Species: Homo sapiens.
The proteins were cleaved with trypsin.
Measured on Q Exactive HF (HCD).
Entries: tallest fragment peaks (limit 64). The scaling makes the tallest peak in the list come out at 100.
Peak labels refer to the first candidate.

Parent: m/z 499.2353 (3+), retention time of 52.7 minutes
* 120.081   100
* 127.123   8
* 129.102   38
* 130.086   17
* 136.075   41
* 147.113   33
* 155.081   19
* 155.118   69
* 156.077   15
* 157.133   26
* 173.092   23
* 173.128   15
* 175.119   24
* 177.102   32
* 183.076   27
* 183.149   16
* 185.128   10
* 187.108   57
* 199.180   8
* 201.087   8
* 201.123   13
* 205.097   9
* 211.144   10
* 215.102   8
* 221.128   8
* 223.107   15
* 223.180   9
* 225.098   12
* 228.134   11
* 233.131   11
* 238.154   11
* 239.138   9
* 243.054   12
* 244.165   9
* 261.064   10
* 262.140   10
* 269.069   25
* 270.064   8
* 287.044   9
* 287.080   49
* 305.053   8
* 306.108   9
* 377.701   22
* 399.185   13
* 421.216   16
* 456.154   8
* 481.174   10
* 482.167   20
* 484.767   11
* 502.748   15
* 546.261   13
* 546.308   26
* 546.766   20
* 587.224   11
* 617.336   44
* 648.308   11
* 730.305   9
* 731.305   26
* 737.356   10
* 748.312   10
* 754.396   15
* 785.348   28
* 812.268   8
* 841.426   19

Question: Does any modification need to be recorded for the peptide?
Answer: Modifications to report: none.

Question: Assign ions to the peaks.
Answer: y1 (175.119), y6 (617.336), y7 (754.396), y7(2+) (377.701), y8 (841.426), y8(2+) (421.216), y9(2+) (502.748), y10(2+) (546.261), y12(2+) (648.308), b2 (201.087), b2-H2O (183.076), a2 (173.092), F immonium (120.081), Y immonium (136.075)

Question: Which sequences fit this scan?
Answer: EAGFSYSHAGLSNR
Match probability: 99%